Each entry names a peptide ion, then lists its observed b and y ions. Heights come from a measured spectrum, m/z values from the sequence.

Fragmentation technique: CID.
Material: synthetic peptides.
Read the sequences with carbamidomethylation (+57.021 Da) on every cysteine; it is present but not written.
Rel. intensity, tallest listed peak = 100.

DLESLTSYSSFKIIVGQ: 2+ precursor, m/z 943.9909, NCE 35
303.166 16% [y(3)]
358.161 6% [b(3)]
416.250 10% [y(4)]
445.193 3% [b(4)]
446.269 2% [y(8)²⁺]
489.785 1% [y(9)²⁺]
529.334 13% [y(5)]
558.277 8% [b(5)]
571.316 4% [y(10)²⁺]
614.832 8% [y(11)²⁺]
657.429 43% [y(6)]
659.325 12% [b(6)]
665.356 14% [y(12)²⁺]
679.827 12% [b(12)²⁺]
736.369 41% [b(13)²⁺]
746.357 8% [b(7)]
765.414 15% [y(14)²⁺]
792.911 89% [b(14)²⁺]
804.498 30% [y(7)]
829.935 13% [y(15)²⁺]
842.446 91% [b(15)²⁺]
870.956 37% [b(16)²⁺]
886.477 14% [y(16)²⁺]
891.530 100% [y(8)]
909.420 22% [b(8)]
978.562 44% [y(9)]
996.452 17% [b(9)]
1083.484 6% [b(10)]
1141.625 20% [y(10)]
1228.657 14% [y(11)]
1230.552 15% [b(11)]
1329.705 18% [y(12)]
1358.647 17% [b(12)]
1442.789 3% [y(13)]
1471.731 46% [b(13)]
1529.821 3% [y(14)]
1584.816 90% [b(14)]
1683.884 55% [b(15)]
1740.905 20% [b(16)]

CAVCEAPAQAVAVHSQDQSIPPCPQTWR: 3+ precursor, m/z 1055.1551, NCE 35
331.143 8% [b(3)]
361.198 2% [y(2)]
424.198 7% [y(6)²⁺]
462.246 2% [y(3)]
491.174 2% [b(4)]
521.250 40% [y(8)²⁺]
590.305 1% [y(4)]
620.217 7% [b(5)]
621.308 1% [y(10)²⁺]
685.338 4% [y(11)²⁺]
687.357 12% [y(5)]
691.254 9% [b(6)]
788.307 8% [b(7)]
806.880 9% [y(13)²⁺]
840.385 20% [b(16)²⁺]
847.388 10% [y(6)]
850.396 2% [y(14)²⁺]
859.344 7% [b(8)]
918.926 6% [y(15)²⁺]
944.441 12% [y(7)]
961.928 15% [b(18)²⁺]
987.402 9% [b(9)]
1005.444 17% [b(19)²⁺]
1041.493 100% [y(8)]
1058.439 3% [b(10)]
1089.031 4% [y(19)²⁺]
1110.512 2% [b(21)²⁺]
1154.578 5% [y(9)]
1157.508 5% [b(11)]
1228.545 5% [b(12)]
1237.106 99% [y(22)²⁺]
1239.054 15% [b(23)²⁺]
1241.609 5% [y(10)]
1272.624 32% [y(23)²⁺]
1287.580 1% [b(24)²⁺]
1327.613 8% [b(13)]
1337.146 17% [y(24)²⁺]
1351.610 3% [b(25)²⁺]
1369.668 10% [y(11)]
1417.161 73% [y(25)²⁺]
1464.672 6% [b(14)]
1466.695 27% [y(26)²⁺]
1484.695 1% [y(12)]
1612.754 11% [y(13)]
1679.763 4% [b(16)]
1922.848 1% [b(18)]

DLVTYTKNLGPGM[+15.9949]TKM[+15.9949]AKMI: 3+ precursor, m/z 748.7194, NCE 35
229.118 8% [b(2)]
263.142 4% [y(2)]
305.159 1% [y(5)²⁺]
328.187 7% [b(3)]
369.206 2% [y(6)²⁺]
391.237 3% [y(3)]
411.224 5% [b(7)²⁺]
429.234 7% [b(4)]
462.274 2% [y(4)]
468.245 2% [b(8)²⁺]
493.248 3% [y(8)²⁺]
521.758 4% [y(9)²⁺]
553.298 5% [b(10)²⁺]
570.285 15% [y(10)²⁺]
592.298 5% [b(5)]
598.795 19% [y(11)²⁺]
609.310 7% [y(5)]
630.335 5% [b(12)²⁺]
655.337 13% [y(12)²⁺]
693.345 12% [b(6)]
712.359 33% [y(13)²⁺]
737.405 16% [y(6)]
776.406 12% [y(14)²⁺]
818.424 4% [b(15)²⁺]
821.440 4% [b(7)]
826.930 29% [y(15)²⁺]
838.453 5% [y(7)]
908.462 38% [y(16)²⁺]
927.460 26% [b(17)²⁺]
935.483 7% [b(8)]
958.986 100% [y(17)²⁺]
985.488 4% [y(8)]
991.508 22% [b(18)²⁺]
1008.520 40% [y(18)²⁺]
1042.509 2% [y(9)]
1048.567 11% [b(9)]
1057.028 8% [b(19)²⁺]
1065.062 1% [y(19)²⁺]
1105.589 7% [b(10)]
1139.562 4% [y(10)]
1196.584 2% [y(11)]
1202.642 1% [b(11)]
1259.663 1% [b(12)]
1309.668 1% [y(12)]
1406.698 1% [b(13)]

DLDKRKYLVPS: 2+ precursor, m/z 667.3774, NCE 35
203.103 14% [y(2)]
229.118 1% [b(2)]
302.171 2% [y(3)]
344.145 1% [b(3)]
378.722 1% [b(6)²⁺]
415.255 1% [y(4)]
460.253 1% [b(7)²⁺]
472.240 1% [b(4)]
495.808 24% [y(8)²⁺]
516.795 3% [b(8)²⁺]
553.322 4% [y(9)²⁺]
566.330 100% [b(9)²⁺]
578.318 1% [y(5)]
609.864 14% [y(10)²⁺]
614.856 15% [b(10)²⁺]
628.341 2% [b(5)]
706.413 1% [y(6)]
756.436 2% [b(6)]
862.515 2% [y(7)]
919.500 2% [b(7)]
990.609 1% [y(8)]
1032.584 6% [b(8)]
1105.636 1% [y(9)]
1131.652 57% [b(9)]
1218.720 1% [y(10)]
1228.705 1% [b(10)]

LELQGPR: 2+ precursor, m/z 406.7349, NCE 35
175.119 1% [y(1)]
229.130 1% [y(4)²⁺]
243.134 58% [b(2)]
272.172 4% [y(2)]
285.672 6% [y(5)²⁺]
329.193 33% [y(3)]
350.193 1% [y(6)²⁺]
356.218 11% [b(3)]
457.252 26% [y(4)]
484.277 10% [b(4)]
541.298 2% [b(5)]
570.336 100% [y(5)]
638.351 1% [b(6)]
699.378 7% [y(6)]